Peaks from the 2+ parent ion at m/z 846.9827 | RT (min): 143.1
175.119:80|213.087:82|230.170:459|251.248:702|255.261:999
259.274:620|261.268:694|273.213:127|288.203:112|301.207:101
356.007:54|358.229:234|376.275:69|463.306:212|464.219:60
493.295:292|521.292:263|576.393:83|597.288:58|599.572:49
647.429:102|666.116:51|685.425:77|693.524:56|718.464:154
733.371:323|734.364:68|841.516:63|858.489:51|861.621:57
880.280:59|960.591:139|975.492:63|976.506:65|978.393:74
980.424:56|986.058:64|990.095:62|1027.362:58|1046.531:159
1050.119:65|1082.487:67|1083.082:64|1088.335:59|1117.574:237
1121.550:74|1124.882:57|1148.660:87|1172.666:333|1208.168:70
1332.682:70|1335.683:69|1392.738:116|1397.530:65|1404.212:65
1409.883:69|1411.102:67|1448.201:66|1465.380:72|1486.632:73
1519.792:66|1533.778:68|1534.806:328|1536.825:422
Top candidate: [+229.1629]-AGYPDIEAAISK[+229.1629]
ID confidence: near certain, 99%
Alternatives: none close
Modifications: a TMT 6/10/11-plex tag on the N-terminus and a TMT 6/10/11-plex tag on K12 | Molecular formula: C71[13C]8H127N15[15N]2O23 | Precursor mass error: +0.5 ppm | Matched intensity: 36% | Cleavages seen: 9 of 11 | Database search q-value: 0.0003 | Precursor neutral mass: 1691.951 Da | Order not shown by the fragments: P4-D5, I6-E7
Matched peaks:
ion	m/z
intact tag	230.17
a1	273.21
b1	301.21
b2	358.23
y1	376.28
y2	463.31
a3	493.30
b3	521.29
y3	576.39
internal-PDIEAA	597.29
y4	647.43
y5	718.46
b5	733.37
y7	960.59
b7	975.49
b8	1046.53
b9	1117.57
y9	1172.67
y11	1392.74

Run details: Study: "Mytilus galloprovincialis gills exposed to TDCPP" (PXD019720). The biological material was derived from Mytilus galloprovincialis. Sample details: run type: fraction series; material: gills; mixed conditions: control, solvent control (acetone) and TDCPP 10 µg/L at 7 and 28 days; extract: high pH reversed-phase peptide fraction; fraction: fraction 4. The protease here was trypsin. Measured on LTQ Orbitrap Elite.